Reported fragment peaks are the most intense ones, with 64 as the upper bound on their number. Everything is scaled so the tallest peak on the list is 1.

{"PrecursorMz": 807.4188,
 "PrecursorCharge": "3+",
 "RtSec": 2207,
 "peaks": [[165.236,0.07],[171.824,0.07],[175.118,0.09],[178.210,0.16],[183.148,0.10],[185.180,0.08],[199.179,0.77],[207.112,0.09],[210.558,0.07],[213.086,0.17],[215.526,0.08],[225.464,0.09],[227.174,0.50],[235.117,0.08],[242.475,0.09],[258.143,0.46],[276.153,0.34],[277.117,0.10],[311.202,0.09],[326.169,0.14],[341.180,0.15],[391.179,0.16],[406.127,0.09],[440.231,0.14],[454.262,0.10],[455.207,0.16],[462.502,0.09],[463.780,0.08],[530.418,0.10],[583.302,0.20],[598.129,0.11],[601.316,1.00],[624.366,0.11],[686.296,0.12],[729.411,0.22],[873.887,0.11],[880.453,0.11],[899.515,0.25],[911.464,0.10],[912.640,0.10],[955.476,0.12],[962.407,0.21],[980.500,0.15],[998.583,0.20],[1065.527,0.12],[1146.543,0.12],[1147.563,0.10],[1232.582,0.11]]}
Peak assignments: 199.179 is a(2), 213.086 is PD internal, 227.174 is b(2), 258.143 is y(2)-H2O, 276.153 is y(2), 277.117 is EF internal, 326.169 is PLD internal, 341.180 is PDK internal, 391.179 is y(3), 454.262 is KPLD internal, 583.302 is y(5)-H2O, 601.316 is y(5), 686.296 is PDKTDE internal, 729.411 is y(6), 899.515 is y(8), 980.500 is y(17)^2, 998.583 is y(9)
Candidates, best first:
1) ILFSPDKTDEFEVGIKPLDEK, 90%
Molecular formula: C111H174N24O36
Bonds covered: 8 of 20
Source protein: Peptidase S41 (Fjoh_3843, A5FD68)

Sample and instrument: Derived from Flavobacterium johnsoniae UW101. Sample conditions: strain: UW101; material: soluble fraction; extract: SDS-PAGE gel bands, trypsin digest. The sample was digested using trypsin. Instrument for these spectra: Orbitrap Fusion Lumos.